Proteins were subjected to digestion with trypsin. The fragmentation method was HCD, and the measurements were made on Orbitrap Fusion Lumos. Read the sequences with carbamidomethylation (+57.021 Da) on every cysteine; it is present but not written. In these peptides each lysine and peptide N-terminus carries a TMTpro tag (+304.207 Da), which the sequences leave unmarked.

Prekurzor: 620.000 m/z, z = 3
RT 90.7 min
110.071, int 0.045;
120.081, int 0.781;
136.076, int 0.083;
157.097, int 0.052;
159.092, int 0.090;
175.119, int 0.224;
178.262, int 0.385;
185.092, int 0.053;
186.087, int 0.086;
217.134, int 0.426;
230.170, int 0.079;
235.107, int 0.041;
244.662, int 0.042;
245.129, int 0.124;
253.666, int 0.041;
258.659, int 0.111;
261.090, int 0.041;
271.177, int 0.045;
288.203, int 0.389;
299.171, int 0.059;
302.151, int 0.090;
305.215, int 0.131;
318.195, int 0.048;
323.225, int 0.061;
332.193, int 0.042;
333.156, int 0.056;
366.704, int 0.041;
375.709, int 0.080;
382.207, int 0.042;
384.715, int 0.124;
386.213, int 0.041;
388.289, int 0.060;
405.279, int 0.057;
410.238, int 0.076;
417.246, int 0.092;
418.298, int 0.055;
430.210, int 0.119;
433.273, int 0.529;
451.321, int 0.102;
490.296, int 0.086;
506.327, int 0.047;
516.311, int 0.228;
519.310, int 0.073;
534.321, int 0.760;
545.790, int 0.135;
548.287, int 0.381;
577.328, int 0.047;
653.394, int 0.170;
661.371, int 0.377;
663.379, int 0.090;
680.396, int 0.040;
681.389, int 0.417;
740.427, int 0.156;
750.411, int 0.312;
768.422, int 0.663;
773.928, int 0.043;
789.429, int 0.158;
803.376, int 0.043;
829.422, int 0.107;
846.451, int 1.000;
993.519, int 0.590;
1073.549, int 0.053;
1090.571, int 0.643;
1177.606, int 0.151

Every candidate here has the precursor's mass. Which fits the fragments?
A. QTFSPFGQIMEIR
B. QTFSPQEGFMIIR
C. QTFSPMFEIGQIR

Best fit: A
The b and y ion matches total 15 for A, 10 for B and 10 for C.

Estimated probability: 99%
Assigned peaks: 120.081 (imm F), 157.097 (int SP-CO), 175.119 (y1), 185.092 (int SP), 186.087 (int GQ), 217.134 (int PF-CO), 235.107 (int FS), 245.129 (int PF), 261.090 (int ME), 271.177 (y2-NH3), 288.203 (y2), 299.171 (int GQI), 302.151 (int PFG), 305.215 (cleaved tag), 333.156 (int FGQ), 386.213 (y6-H2O 2+), 405.279 (a1), 417.246 (y3), 430.210 (int PFGQ), 433.273 (b1), 506.327 (a2), 516.311 (b2-H2O), 534.321 (b2), 545.790 (y9 2+), 548.287 (y4), 653.394 (a3), 661.371 (y5), 663.379 (b3-H2O), 681.389 (b3), 740.427 (a4), 750.411 (b4-H2O), 768.422 (b4), 789.429 (y6), 829.422 (y7-NH3), 846.451 (y7), 993.519 (y8), 1073.549 (y9-NH3), 1090.571 (y9), 1177.606 (y10)